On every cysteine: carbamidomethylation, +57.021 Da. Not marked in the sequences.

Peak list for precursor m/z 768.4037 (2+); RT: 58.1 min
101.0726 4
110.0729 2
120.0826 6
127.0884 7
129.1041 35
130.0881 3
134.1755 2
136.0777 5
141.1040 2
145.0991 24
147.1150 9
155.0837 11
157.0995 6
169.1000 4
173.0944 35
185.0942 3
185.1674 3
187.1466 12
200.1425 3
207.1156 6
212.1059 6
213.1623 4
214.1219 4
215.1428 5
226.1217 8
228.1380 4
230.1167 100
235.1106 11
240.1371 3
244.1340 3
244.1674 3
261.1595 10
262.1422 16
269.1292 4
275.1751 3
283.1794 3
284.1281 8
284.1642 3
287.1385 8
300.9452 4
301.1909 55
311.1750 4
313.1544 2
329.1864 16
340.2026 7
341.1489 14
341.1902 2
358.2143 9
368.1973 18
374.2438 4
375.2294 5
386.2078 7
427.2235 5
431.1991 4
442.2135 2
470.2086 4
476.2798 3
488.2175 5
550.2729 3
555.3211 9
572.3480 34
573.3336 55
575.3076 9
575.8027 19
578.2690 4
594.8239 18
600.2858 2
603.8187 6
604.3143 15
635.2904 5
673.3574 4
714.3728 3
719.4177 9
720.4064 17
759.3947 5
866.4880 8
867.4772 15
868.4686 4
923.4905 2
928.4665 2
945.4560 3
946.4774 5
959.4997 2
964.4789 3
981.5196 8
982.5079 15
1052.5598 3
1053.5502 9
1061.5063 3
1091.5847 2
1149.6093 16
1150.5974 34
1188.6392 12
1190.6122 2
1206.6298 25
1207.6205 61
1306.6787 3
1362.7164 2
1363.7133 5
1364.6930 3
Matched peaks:
* 120.0826 = immonium F
* 129.1041 = y1-H2O+
* 130.0881 = y1-NH3+
* 141.1040 = int PA-CO
* 145.0991 = a2+
* 147.1150 = y1+
* 155.0837 = b2-H2O+
* 157.0995 = int GV
* 169.1000 = int PA
* 173.0944 = b2+
* 187.1466 = int TL-CO
* 212.1059 = b3-H2O+
* 214.1219 = int GVG
* 215.1428 = int TL
* 226.1217 = int GPA
* 228.1380 = int AGV
* 230.1167 = b3+
* 244.1340 = y2-H2O+
* 262.1422 = y2+
* 284.1281 = int PAD
* 301.1909 = a4+
* 311.1750 = b4-H2O+
* 329.1864 = b4+
* 341.1489 = int GPAD
* 358.2143 = a5+
* 368.1973 = b5-H2O+
* 375.2294 = y3+
* 386.2078 = b5+
* 427.2235 = int PTLN[Deamidated]
* 431.1991 = int PADF
* 476.2798 = y4+
* 555.3211 = y5-H2O+
* 573.3336 = y5+
* 575.8027 = y10++
* 578.2690 = int PADFF
* 604.3143 = y11++
* 673.3574 = y13-H2O++
* 720.4064 = y6+
* 759.3947 = prec-H2O++
* 867.4772 = y7+
* 945.4560 = b10-H2O+
* 982.5079 = y8+
* 1053.5502 = y9+
* 1150.5974 = y10+
* 1207.6205 = y11+
* 1306.6787 = y12+
* 1363.7133 = y13+
Leading candidate: TAGVGPADFFPTLN[Deamidated]K
Reliability: 0.95
Modified residues: deamidation on N14 | Chemical formula: C71H106N16O22 | Error: +17.0 ppm | Explained intensity: 70% | Order not fixed by the main ion series: T1-A2

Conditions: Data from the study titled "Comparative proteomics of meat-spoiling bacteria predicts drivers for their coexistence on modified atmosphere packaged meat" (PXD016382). Sample details: material: bacterial cells; medium: meat simulation medium; time: exponential growth phase. The protease used was trypsin. Spectra from Q Exactive HF-X, fragmentation method HCD.